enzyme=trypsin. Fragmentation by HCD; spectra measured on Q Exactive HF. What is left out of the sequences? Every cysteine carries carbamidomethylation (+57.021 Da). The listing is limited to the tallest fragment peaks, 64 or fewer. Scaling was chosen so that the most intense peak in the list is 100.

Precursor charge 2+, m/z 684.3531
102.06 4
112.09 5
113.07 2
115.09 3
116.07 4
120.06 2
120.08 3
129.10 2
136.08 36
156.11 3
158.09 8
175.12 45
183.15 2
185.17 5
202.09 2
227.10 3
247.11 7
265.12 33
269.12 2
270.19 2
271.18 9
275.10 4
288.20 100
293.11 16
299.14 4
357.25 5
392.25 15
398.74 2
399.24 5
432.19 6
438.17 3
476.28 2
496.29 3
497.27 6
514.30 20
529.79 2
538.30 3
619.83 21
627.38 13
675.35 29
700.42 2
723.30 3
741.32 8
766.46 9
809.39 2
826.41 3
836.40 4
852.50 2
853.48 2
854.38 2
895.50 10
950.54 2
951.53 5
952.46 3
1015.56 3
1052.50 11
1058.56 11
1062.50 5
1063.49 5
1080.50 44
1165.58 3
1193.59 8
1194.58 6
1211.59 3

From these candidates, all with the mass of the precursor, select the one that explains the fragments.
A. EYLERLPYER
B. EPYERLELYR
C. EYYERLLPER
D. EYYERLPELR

D. b and y ions with a match: 5 for A, 4 for B, 9 for C and 11 for D.

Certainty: 0.99
Assignments:
- a1, 102.06
- Imm-R-NH3, 112.09
- Imm-Y, 136.08
- y1-NH3, 158.09
- y1, 175.12
- int PE, 227.10
- a2, 265.12
- y2-H2O, 270.19
- y2-NH3, 271.18
- b2-H2O, 275.10
- y2, 288.20
- b2, 293.11
- y6++, 392.25
- y3-H2O, 399.24
- b3-H2O, 438.17
- y4-H2O, 496.29
- y4-NH3, 497.27
- y4, 514.30
- y8-NH3++, 529.79
- y8++, 538.30
- y9++, 619.83
- y5, 627.38
- p-H2O++, 675.35
- b5-H2O, 723.30
- b5, 741.32
- y6-NH3, 766.46
- b6-H2O, 836.40
- y7-NH3, 895.50
- a8, 1052.50
- y8-NH3, 1058.56
- b8, 1080.50
- a9, 1165.58
- b9, 1193.59